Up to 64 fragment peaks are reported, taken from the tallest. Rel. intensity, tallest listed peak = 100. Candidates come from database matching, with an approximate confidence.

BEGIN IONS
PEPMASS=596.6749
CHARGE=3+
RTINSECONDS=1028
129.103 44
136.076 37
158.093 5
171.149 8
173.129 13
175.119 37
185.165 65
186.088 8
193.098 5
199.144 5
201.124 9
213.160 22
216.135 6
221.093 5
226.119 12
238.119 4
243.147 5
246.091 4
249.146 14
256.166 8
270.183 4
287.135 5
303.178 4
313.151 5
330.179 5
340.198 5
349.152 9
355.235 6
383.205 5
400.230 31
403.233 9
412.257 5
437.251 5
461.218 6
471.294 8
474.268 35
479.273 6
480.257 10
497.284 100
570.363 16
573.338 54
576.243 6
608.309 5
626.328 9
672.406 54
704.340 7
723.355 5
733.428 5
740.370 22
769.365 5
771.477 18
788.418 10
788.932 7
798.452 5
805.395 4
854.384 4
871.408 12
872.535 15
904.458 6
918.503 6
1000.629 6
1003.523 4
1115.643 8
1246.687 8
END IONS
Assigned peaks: 158.093 [y(1)-NH3], 171.149 [internal-VV-CO], 173.129 [internal-LS-CO], 175.119 [y(1)], 185.165 [a(2)], 199.144 [internal-VV], 201.124 [internal-LS], 213.160 [b(2)], 243.147 [internal-NK], 270.183 [internal-VVA], 287.135 [y(2)-NH3], 330.179 [internal-SNK], 403.233 [y(3)], 461.218 [internal-SNKM], 474.268 [y(4)], 573.338 [y(5)], 672.406 [y(6)], 771.477 [y(7)], 798.452 [b(15)-H2O 2+], 1000.629 [y(9)], 1115.643 [y(10)], 1246.687 [y(11)]
Leading candidate: VLSNKMDKTVVVAVER
ID confidence: firm
Other candidates: none
Molecular formula: C77H138N22O24S | Calculated mass: 1786.9975 Da | Intensity explained: 44% | Bonds covered: 10 of 15 | Protein match: Small ribosomal subunit protein uS17 (rpsQ, A0A0K2G9L5) | Observed mass: 1787.003 Da
Likely co-fragmented peptide: SKAALVYGQMNEPPGAR/3 at m/z 596.98, with 216.135 [b(2)], 303.178 [y(3)], 400.230 [y(4)], 471.294 [b(5)], 497.284 [y(5)], 570.363 [b(6)], 626.328 [y(6)], 733.428 [b(7)], 740.370 [y(7)], 871.408 [y(8)], 918.503 [b(9)]

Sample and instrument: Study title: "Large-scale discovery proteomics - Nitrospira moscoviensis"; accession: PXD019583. Sample origin: Nitrospira moscoviensis. Experimental condition: strain: M-1; genome: NZ_CP011801.1; material: cells; medium: NOB mineral salts medium with nitrite; setting: membrane bioreactor, steady state; extract: membrane protein fraction (DDM solubilised). Proteolysis was carried out with trypsin. Note that the instrument was Q Exactive.